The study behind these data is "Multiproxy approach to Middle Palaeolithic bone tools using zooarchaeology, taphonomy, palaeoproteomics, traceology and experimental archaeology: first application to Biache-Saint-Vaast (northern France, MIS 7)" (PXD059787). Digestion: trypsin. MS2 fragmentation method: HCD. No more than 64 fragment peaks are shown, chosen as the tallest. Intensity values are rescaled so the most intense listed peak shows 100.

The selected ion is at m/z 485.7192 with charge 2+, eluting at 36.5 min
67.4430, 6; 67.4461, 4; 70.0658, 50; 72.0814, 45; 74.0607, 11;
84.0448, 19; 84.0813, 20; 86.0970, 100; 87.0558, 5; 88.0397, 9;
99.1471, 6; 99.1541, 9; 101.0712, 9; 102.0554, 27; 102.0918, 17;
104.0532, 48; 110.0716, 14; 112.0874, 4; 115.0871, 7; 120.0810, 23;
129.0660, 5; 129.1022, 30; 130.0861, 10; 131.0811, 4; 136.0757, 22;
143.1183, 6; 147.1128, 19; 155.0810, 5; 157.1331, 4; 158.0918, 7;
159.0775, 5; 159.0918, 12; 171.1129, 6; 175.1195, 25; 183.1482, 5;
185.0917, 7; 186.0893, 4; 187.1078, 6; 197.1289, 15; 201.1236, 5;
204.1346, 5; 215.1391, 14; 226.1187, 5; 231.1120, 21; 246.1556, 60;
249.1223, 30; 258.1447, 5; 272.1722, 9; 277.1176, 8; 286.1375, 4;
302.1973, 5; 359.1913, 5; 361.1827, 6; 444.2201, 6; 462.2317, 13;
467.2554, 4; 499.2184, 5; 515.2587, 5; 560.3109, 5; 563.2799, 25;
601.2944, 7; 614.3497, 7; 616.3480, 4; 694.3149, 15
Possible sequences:
  EFMTTDAR: high
Modifications: none | Formula: C40H63N11O15S | Calculated monoisotopic mass: 969.4226 Da | Mass error: +1.3 ppm | Matched intensity: 37% | Cleavages seen: 6 of 7 | Observed mass: 969.424 Da
What each peak is:
| m/z | ion |
|---|---|
| 74.0607 | immonium T |
| 84.0448 | immonium E-H2O |
| 88.0397 | immonium D |
| 102.0554 | a1 |
| 104.0532 | immonium M |
| 112.0874 | immonium R-NH3 |
| 120.0810 | immonium F |
| 158.0918 | y1-NH3 |
| 175.1195 | y1 |
| 246.1556 | y2 |
| 249.1223 | a2 |
| 277.1176 | b2 |
| 361.1827 | y3 |
| 444.2201 | y4-H2O |
| 462.2317 | y4 |
| 563.2799 | y5 |
| 694.3149 | y6 |